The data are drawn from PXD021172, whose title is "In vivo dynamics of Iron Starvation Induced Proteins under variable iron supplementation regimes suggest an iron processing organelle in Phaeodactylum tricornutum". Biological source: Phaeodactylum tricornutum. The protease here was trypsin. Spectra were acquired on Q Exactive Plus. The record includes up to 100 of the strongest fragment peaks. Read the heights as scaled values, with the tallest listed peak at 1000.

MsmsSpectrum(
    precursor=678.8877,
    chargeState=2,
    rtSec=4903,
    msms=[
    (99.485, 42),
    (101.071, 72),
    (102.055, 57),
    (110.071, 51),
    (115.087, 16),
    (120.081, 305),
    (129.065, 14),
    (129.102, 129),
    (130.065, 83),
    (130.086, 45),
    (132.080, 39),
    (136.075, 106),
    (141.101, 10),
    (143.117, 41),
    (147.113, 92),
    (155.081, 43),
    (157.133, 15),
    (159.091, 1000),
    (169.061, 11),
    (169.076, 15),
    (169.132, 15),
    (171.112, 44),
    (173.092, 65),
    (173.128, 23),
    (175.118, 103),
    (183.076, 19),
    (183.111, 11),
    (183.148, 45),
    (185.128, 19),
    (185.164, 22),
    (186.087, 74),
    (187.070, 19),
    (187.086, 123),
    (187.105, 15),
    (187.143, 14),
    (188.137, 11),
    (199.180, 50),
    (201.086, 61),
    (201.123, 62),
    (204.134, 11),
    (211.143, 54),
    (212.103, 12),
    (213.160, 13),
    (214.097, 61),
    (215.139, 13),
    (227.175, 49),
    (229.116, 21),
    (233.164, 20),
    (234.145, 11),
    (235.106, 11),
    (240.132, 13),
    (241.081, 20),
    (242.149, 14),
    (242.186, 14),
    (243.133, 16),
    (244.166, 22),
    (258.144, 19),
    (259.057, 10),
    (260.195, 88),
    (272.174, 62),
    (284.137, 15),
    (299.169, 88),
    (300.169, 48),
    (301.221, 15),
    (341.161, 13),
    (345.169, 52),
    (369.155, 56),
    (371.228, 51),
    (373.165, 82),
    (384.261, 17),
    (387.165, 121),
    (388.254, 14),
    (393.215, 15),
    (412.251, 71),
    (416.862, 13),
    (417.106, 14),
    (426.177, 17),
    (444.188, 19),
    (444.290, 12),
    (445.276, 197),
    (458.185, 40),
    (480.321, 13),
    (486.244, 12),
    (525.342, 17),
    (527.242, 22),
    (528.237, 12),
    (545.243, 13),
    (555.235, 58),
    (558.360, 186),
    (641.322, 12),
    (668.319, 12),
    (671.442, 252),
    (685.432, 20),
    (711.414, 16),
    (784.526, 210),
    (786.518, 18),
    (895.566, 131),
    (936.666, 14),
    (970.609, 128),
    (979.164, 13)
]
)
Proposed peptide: EAWWIILGQLK (confident)
PTMs: none | Elemental formula: C67H101N15O15 | Mass error: +0.5 ppm | Intensity explained: 64% | Bonds covered: 9 of 10 | Source protein: J domain-containing protein (PHATRDRAFT_27039, B7FXR6) | Residues: 479-489 | Taxon: Phaeodactylum tricornutum | Observed mass: 1355.761 Da
Identified fragments: 147.113 is y1, 260.195 is y2, 388.254 is y3, 445.276 is y4, 558.360 is y5, 671.442 is y6, 784.526 is y7, 970.609 is y8, 201.086 is b2, 387.165 is b3, 129.102 is y1-18, 130.086 is y1-17, 242.186 is y2-18, 371.228 is y3-17, 183.076 is b2-18, 369.155 is b3-18, 555.235 is b4-18, 668.319 is b5-18, 102.055 is a1, 173.092 is a2, 143.117 is LG-28 internal, 171.112 is LG internal, 186.087 is GQ internal, 199.180 is II-28 internal, 227.175 is II internal, 242.149 is QL internal, 272.174 is WI-28 internal, 299.169 is LGQ internal, 300.169 is WI internal, 345.169 is WW-28 internal, 373.165 is WW internal, 412.251 is ILGQ internal, 101.071 is imm(Q), 159.091 is imm(W)